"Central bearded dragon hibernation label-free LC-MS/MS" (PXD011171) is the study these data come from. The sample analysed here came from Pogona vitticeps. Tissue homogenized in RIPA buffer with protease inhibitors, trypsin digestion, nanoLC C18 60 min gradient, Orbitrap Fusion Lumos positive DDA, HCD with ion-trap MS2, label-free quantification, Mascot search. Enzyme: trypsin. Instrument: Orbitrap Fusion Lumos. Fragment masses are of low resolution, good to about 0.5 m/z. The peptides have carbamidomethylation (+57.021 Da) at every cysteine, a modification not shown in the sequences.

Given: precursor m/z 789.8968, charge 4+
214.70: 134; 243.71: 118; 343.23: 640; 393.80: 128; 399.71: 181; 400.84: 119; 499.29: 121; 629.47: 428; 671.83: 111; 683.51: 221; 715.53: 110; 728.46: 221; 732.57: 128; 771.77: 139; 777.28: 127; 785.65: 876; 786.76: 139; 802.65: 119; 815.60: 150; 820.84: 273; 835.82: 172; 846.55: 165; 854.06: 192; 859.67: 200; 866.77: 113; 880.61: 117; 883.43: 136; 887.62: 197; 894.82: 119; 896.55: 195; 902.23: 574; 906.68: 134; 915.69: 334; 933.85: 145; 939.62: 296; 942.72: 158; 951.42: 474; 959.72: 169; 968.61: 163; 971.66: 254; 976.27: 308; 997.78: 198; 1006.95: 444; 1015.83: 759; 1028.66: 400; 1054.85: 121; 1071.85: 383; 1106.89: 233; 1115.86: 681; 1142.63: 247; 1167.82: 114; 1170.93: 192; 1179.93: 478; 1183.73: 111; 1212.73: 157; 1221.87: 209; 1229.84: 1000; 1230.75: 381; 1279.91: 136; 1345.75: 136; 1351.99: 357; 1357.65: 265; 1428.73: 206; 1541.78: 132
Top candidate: VNQIGSVTESLQACKLAQSNGWGVMVSHR (prob. 0.50); else VNQIGSVTESIQACKLAQSNGWGVMVSHR (prob. 0.50)
Mass alone cannot separate the I and L versions.
Precursor neutral mass: 3155.558 Da
Peak assignments for the leading candidate: {"y5+": 629.47, "y6+": 728.46, "y14++": 771.77, "y22+++": 820.84, "y15++": 835.82, "y16-H2O++": 906.68, "y16++": 915.69, "y26+++": 939.62, "y17++": 951.42, "y8+": 971.66, "b10-H2O+": 997.78, "y9+": 1028.66, "y19++": 1071.85, "y10+": 1142.63, "y21-H2O++": 1170.93, "y21++": 1179.93, "y11-NH3+": 1212.73, "y11+": 1229.84, "y11+ isotope": 1230.75, "y23++": 1279.91, "y25++": 1351.99, "y12+": 1357.65, "y13+": 1428.73, "y14+": 1541.78}